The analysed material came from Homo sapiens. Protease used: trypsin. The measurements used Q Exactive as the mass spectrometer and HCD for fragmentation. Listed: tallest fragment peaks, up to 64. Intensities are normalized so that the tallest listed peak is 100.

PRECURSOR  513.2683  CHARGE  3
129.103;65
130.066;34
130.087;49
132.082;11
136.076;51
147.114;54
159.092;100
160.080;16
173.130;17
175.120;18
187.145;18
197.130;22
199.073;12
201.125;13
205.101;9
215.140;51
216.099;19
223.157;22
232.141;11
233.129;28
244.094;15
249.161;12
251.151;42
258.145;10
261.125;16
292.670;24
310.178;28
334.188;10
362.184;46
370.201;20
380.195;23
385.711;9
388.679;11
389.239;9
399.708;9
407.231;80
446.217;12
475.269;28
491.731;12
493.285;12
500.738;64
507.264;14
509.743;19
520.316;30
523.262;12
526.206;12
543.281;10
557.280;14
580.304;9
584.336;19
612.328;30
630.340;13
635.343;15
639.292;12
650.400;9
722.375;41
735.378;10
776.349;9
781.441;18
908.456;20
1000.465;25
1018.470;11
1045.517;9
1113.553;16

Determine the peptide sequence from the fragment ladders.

The 3+ precursor ion, m/z 513.2683, has neutral mass 1536.783 Da.

y ladder, read from the C-terminal end, beginning with water plus a proton (19.018):
y1 147.114: +128.096 = K
y2 310.178: +163.064 = Y
y3 407.231: +97.053 = P
y4 520.316: +113.085 = L/I
y5 635.343: +115.027 = D
y6 722.375: +87.032 = S
y7 908.456: +186.081 = W
y8 1045.517: +137.061 = H
Final y -> MH+: 492.27 = a stretch of undetermined residues

b series, read from the N-terminus, beginning at a proton (1.007):
b? 380.195: +379.188 = a stretch of undetermined residues
b? 630.340: +250.145 = a gap (could be H + L/I, in either order)
b? 1018.470: +388.130 = a stretch of undetermined residues

From b 380.195, y 1045.517 and the neutral mass: 113.09 = L/I

Putting the steps together: (379.188 Da)LHWSDLPYK. This is not a full sequence. Read L as L or I.

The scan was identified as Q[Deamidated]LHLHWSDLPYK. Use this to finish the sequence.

- Q[Deamidated]LH: calculated 379.186, observed 379.188
The peptide's calculated mass is 1536.773 Da.

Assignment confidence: firm
Matched peaks: y_1-18 = 129.103 | y_1-17 = 130.087 | immonium Y = 136.076 | y_1 = 147.114 | immonium W = 159.092 | a_2 = 215.140 | internal-LH-28 = 223.157 | internal-PY-28 = 233.129 | internal-LH = 251.151 | internal-PY = 261.125 | y_2 = 310.178 | b_3-18 = 362.184 | b_3 = 380.195 | b_6-18(2+) = 399.708 | y_3 = 407.231 | y_7-17(2+) = 446.217 | b_4-18 = 475.269 | b_8-18(2+) = 500.738 | precursor-18(3+) = 507.264 | b_8(2+) = 509.743 | y_4 = 520.316 | y_8(2+) = 523.262 | internal-HWSD = 526.206 | b_9-18(2+) = 557.280 | b_5-18 = 612.328 | b_5 = 630.340 | y_5 = 635.343 | y_6 = 722.375 | y_7 = 908.456 | b_8-18 = 1000.465 | b_8 = 1018.470 | y_8 = 1045.517 | b_9-18 = 1113.553